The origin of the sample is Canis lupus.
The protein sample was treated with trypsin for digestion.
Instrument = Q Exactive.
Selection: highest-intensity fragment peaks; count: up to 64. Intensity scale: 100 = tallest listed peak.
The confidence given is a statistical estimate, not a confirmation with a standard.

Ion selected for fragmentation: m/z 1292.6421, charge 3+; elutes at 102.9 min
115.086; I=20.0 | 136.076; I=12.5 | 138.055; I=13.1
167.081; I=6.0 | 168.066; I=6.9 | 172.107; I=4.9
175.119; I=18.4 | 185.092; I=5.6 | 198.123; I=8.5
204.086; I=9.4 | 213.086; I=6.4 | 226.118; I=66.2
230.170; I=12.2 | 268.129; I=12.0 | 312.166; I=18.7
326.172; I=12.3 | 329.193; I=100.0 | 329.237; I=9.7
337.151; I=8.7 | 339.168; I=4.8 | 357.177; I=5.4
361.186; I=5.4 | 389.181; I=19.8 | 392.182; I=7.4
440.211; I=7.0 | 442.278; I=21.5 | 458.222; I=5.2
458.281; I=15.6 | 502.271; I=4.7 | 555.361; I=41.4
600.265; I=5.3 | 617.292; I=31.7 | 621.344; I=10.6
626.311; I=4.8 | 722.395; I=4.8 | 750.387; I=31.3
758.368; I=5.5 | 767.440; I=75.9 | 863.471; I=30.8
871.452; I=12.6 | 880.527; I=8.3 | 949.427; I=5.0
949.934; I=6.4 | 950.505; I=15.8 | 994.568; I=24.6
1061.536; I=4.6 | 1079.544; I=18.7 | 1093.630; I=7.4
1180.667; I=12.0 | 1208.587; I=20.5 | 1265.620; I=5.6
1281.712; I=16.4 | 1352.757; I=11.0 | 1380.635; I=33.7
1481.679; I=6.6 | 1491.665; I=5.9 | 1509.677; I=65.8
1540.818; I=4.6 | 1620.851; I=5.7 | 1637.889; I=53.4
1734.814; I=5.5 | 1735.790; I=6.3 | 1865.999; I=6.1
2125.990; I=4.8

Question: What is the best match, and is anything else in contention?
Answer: [TMT6plex]-VEYELSEEGDEPQYLDLPSTATSVNIPDLLPGR
Confidence in the match: confident, 99%

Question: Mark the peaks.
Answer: 136.076 (imm Y), 167.081 (int PS-H2O), 175.119 (y1+), 185.092 (int PS), 198.123 (int PQ-CO), 213.086 (int PD), 226.118 (int PQ), 230.170 (intact tag), 312.166 (y3-NH3+), 326.172 (int DLP), 329.193 (y3+), 329.237 (b1+), 357.177 (int PSTA), 389.181 (int PQY), 392.182 (int YLD), 440.211 (int NIPD), 442.278 (y4+), 458.222 (int PSTAT), 458.281 (b2+), 555.361 (y5+), 617.292 (int PQYLD), 621.344 (b3+), 722.395 (a4+), 750.387 (b4+), 767.440 (y7+), 863.471 (b5+), 880.527 (y8+), 950.505 (b6+), 994.568 (y9+), 1061.536 (b7-H2O+), 1079.544 (b7+), 1093.630 (y10+), 1180.667 (y11+), 1208.587 (b8+), 1265.620 (b9+), 1281.712 (y12+), 1352.757 (y13+), 1380.635 (b10+), 1481.679 (a11+), 1491.665 (b11-H2O+), 1509.677 (b11+), 1540.818 (y15+), 1620.851 (y16-NH3+), 1637.889 (y16+), 1865.999 (y18+)

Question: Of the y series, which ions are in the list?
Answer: y1, y3, y4, y5, y7, y8, y9, y10, y11, y12, y13, y15, y16 and y18.

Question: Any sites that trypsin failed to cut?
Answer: No missed sites.

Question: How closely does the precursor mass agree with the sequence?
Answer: By calculation the m/z is 1292.6474, which means an error of -4.1 ppm.

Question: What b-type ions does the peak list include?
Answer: b1, b2, b3, b4, b5, b6, b7, b8, b9, b10 and b11.